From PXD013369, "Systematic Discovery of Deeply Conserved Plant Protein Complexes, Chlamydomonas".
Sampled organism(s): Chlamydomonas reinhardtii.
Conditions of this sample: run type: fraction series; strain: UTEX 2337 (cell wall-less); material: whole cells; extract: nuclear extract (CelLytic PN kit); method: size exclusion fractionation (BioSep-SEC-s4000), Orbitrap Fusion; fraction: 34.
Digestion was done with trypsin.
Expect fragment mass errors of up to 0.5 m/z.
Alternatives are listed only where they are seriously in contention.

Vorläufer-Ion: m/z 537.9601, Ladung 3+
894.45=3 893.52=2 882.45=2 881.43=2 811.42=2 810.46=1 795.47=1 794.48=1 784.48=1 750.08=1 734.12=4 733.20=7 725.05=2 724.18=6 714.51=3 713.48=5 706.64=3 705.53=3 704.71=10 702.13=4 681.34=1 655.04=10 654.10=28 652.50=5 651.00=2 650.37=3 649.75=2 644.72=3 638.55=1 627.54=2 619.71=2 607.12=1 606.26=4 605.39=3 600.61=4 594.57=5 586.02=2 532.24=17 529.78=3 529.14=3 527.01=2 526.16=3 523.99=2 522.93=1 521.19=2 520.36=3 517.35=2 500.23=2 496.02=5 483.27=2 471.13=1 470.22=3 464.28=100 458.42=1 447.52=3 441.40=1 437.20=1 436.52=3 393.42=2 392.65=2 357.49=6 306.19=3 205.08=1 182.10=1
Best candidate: FGTPYYVAPEVLKK
P(correct): 99%
Close rivals: none close
Explained intensity: 54% | Backbone bonds with an ion: 5 of 13 | From protein: Calcium-dependent protein kinase (CHLRE_13g571700v5, A8HSJ3) | Taxon: Chlamydomonas reinhardtii | Neutral mass: 1610.858 Da | Stretches of unproven order: F1-G2, Y6-A8, P9-K14
Assigned peaks:
- 306.19: b3
- 464.28: y12-H2O^3+
- 523.99: y9^2+
- 532.24: prec-H2O^3+
- 605.39: y10^2+
- 654.10: y11^2+
- 704.71: y12^2+
- 713.48: y6
- 714.51: y6 M+1